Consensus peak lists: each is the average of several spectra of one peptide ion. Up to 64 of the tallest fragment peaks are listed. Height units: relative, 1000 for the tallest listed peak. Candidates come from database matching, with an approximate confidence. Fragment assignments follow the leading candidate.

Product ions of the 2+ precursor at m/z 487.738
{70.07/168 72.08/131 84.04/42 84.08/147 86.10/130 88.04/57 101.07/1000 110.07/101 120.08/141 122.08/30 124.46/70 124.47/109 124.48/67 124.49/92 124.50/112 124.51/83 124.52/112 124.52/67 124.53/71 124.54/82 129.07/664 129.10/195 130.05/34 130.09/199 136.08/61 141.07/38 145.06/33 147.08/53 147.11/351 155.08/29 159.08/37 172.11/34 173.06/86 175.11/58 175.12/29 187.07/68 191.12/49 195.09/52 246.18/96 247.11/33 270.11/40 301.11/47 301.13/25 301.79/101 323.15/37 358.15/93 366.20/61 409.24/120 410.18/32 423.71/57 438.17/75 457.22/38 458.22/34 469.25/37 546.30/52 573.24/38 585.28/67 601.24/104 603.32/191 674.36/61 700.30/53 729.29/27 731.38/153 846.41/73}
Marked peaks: 72.08 -> immonium V | 84.08 -> immonium K-NH3 | 88.04 -> immonium D | 101.07 -> a2 | 110.07 -> immonium H | 129.07 -> b2 | 129.10 -> y1-H2O | 130.09 -> y1-NH3 | 136.08 -> immonium Y | 145.06 -> int DG-CO | 147.11 -> y1 | 159.08 -> int AD-CO | 173.06 -> int DG | 187.07 -> int AD | 195.09 -> int GH | 246.18 -> y2 | 301.11 -> b4 | 301.13 -> int HY | 323.15 -> int GAGH | 358.15 -> int GHY | 366.20 -> y7^2 | 409.24 -> y3 | 423.71 -> y8^2 | 457.22 -> int GHYV | 546.30 -> y4 | 603.32 -> y5 | 674.36 -> y6 | 729.29 -> b8 | 731.38 -> y7 | 846.41 -> y8
ID: GADGAGHYVK
Estimated confidence: high
Runners-up: none
Elemental formula: C42H63N13O14 | Calculated monoisotopic mass: 973.4617 Da | Cleavages seen: 8 of 9 | From protein: 6-phosphogluconate dehydrogenase, decarboxylating (gnd, P00350) | Location: 174-183 | Residues the ladder does not order: G1-A2

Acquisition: Material from Escherichia coli was analysed. Ions fragmented via HCD.